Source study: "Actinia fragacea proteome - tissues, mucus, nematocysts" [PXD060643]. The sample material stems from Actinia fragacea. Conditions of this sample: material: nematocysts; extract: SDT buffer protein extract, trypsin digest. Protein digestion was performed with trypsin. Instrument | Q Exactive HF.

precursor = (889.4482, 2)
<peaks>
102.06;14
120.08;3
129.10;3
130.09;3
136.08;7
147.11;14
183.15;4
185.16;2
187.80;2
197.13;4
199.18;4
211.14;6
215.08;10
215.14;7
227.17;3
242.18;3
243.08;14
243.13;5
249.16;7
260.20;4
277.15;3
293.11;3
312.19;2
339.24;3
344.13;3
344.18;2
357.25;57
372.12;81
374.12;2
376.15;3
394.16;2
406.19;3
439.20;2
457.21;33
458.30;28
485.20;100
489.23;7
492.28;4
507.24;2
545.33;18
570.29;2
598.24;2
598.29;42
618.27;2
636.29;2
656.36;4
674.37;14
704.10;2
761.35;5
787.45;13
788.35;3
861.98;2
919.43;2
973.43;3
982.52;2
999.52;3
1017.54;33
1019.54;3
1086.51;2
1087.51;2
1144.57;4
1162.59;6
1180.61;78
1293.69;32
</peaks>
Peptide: C(+39.99)VEIIYETLESTPLK (confidence 0.75)
Observed mass: 1776.882 Da
What each peak is: 147.11: y1, 260.20: y2, 357.25: y3, 458.30: y4, 545.33: y5, 674.37: y6, 787.45: y7, 1017.54: y9, 1180.61: y10, 1293.69: y11, 243.08: b2, 372.12: b3, 485.20: b4, 598.29: b5, 761.35: b6, 129.10: y1-H2O, 130.09: y1-NH3, 242.18: y2-H2O, 339.24: y3-H2O, 656.36: y6-H2O, 999.52: y9-H2O, 1162.59: y10-H2O, 973.43: b8-H2O, 1086.51: b9-H2O, 215.08: a2, 344.13: a3, 457.21: a4, 570.29: a5, 183.15: internal PL-CO, 197.13: internal TL-H2O, 199.18: internal II-CO, 211.14: internal PL, 215.14: internal TL, 227.17: internal II, 243.13: internal EI, 249.16: internal IY-CO, 277.15: internal IY, 293.11: internal YE, 312.19: internal TPL, 344.18: internal ETL, 376.15: internal YET-H2O, 394.16: internal YET, 406.19: internal IYE, 507.24: internal IYET, 102.06: E immonium, 136.08: Y immonium, 1087.51: b9-H2O isotope